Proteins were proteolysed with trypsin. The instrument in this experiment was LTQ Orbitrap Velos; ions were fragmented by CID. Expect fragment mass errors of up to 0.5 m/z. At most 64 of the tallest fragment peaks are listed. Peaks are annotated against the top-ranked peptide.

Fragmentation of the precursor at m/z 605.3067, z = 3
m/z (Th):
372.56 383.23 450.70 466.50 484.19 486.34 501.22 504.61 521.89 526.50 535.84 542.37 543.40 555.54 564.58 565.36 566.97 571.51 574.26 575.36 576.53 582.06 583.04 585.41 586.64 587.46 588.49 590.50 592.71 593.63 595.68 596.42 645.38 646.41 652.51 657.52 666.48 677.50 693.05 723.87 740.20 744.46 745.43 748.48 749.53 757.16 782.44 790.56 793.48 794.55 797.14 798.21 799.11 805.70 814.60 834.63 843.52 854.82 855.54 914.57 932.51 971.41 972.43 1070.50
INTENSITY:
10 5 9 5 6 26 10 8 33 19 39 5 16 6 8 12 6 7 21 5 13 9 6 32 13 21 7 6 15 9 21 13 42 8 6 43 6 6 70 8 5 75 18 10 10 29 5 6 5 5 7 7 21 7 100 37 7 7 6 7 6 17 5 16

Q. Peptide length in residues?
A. Length: 17 residues.

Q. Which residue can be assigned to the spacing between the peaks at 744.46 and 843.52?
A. Here the gap is 99.06, a match for valine (V) with its residue mass of 99.07.

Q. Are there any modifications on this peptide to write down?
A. None.

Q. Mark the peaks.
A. [(574.26, "y5"), (645.38, "y6"), (744.46, "y7"), (843.52, "y8"), (914.57, "y9"), (526.50, "y10(2+)"), (657.52, "y12(2+)"), (693.05, "y13(2+)"), (757.16, "y14(2+)"), (814.60, "y15(2+)"), (543.40, "y15(3+)"), (501.22, "b5"), (450.70, "b8(2+)"), (971.41, "b9"), (486.34, "b9(2+)"), (1070.50, "b10"), (535.84, "b10(2+)"), (585.41, "b11(2+)"), (799.11, "b15(2+)"), (834.63, "b16(2+)"), (484.19, "b5-NH3"), (576.53, "b11-H2O(2+)"), (575.36, "y5 M+1"), (646.41, "y6 M+1"), (745.43, "y7 M+1"), (972.43, "b9 M+1")]

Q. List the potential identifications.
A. DADQAVYHAVVAEQVAK
Confidence: 99%